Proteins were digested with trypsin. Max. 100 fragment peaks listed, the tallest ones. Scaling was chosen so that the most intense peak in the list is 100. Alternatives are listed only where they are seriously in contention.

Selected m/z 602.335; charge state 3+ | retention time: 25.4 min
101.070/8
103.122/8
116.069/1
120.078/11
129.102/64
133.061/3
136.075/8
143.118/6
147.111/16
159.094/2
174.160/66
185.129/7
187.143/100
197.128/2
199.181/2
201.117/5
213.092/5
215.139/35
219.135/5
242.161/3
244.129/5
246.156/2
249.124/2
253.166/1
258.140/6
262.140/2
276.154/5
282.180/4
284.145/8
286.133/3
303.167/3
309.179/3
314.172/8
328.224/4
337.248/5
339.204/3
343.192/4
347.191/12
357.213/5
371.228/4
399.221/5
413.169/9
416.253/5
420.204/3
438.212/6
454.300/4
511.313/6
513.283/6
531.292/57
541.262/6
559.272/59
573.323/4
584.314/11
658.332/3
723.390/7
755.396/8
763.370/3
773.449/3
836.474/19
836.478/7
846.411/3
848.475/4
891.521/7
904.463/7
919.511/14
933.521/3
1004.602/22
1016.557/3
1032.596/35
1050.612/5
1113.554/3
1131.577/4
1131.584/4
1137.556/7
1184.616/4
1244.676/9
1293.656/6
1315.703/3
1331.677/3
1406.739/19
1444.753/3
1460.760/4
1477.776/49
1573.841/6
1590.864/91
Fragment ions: 147.11 y_1 | 276.15 y_2 | 347.19 y_3 | 559.27 y_5 | 658.33 y_6 | 755.40 y_7 | 1137.56 y_11 | 1293.66 y_12 | 1406.74 y_13 | 1477.78 y_14 | 1590.86 y_15 | 215.14 b_2 | 328.22 b_3 | 1050.61 b_10 | 129.10 y_1-H2O | 258.14 y_2-H2O | 541.26 y_5-H2O | 1460.76 y_14-NH3 | 1573.84 y_15-NH3 | 197.13 b_2-H2O | 1032.60 b_10-H2O | 187.14 a_2 | 185.13 int. LA | 413.17 int. PDAE
Candidate: TLLAIRPGNNPVPDAEK, 0.99
Modified residues: none | Calculated mass: 1803.9843 Da | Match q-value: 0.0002 | Residues the ladder does not order: T1-L2, P7-N10, P13-D14